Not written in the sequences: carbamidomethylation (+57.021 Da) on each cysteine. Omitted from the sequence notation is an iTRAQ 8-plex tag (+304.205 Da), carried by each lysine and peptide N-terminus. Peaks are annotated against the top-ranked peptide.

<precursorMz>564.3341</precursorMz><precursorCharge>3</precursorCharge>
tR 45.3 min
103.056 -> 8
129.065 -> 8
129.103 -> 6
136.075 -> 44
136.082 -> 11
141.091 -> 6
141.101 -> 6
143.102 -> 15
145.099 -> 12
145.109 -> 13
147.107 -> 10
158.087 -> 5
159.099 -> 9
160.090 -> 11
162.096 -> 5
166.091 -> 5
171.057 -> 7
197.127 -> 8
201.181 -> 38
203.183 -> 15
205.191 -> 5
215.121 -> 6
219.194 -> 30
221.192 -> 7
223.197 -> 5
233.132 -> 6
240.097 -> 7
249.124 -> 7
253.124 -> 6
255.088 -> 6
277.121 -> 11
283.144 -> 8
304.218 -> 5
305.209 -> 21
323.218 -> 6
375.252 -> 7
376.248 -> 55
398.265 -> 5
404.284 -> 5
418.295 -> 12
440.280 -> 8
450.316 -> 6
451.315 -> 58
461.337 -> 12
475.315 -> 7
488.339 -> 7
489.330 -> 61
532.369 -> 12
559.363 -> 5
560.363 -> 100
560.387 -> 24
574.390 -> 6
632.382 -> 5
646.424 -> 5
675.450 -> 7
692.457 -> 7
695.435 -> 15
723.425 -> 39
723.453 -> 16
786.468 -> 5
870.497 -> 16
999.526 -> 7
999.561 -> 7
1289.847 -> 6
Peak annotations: 136.075 is imm. Y, 305.209 is whole tag, 376.248 is b_1, 451.315 is y_1, 461.337 is a_2, 489.330 is b_2, 532.369 is a_3, 560.363 is b_3, 692.457 is y_3, 695.435 is a_4, 723.425 is b_4, 870.497 is b_5
Suggested sequence: ALAYFEQLK
Chance of being right: 99%
Other possibilities: none close
Precursor error: -6.5 ppm
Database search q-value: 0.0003
From protein: Exportin-T (Xpot, Q9CRT8)
Order not fixed by the main ion series: Q7-L8

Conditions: Organism of origin: Mus musculus. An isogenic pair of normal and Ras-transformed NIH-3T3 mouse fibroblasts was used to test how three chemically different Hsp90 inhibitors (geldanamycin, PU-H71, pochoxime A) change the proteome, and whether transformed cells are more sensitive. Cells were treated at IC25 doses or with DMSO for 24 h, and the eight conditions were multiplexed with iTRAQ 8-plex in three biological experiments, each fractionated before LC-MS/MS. Conditions of this sample: material: cultured fibroblast cells; time: 24 h treatment; medium: DMEM with 10% fetal bovine serum; mixed in run: normal NIH-3T3 and Ras-transformed NIH-3T3 cells treated with vehicle (DMSO), geldanamycin, PU-H71 or pochoxime A. The proteins underwent trypsin digestion. Spectra were acquired on TripleTOF 5600.